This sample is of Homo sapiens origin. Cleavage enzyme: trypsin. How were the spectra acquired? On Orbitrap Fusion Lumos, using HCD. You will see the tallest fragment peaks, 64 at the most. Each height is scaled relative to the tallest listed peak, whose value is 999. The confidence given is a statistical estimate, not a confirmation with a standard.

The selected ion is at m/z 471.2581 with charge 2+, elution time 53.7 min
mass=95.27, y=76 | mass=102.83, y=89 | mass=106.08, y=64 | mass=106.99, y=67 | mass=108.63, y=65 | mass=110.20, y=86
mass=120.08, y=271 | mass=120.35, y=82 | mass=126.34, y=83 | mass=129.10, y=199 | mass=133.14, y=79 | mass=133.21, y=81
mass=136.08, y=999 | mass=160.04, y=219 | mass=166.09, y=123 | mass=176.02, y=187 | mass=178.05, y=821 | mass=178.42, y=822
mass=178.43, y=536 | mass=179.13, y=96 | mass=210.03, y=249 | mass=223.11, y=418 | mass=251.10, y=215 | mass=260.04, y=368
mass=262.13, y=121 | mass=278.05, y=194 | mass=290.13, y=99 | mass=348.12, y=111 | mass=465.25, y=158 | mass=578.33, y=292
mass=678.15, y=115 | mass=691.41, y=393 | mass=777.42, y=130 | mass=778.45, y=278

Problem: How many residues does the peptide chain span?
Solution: 8 residues long.

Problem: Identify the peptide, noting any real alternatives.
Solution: YSLIKGNF
Reliability: near certain

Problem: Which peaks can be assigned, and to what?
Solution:
120.08: F immonium
136.08: Y immonium
166.09: y(1)
223.11: a(2)
251.10: b(2)
465.25: y(4)
578.33: y(5)
691.41: y(6)
778.45: y(7)

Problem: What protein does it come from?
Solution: Protein S100-A8 (S100A8, P05109), residues 19 to 26.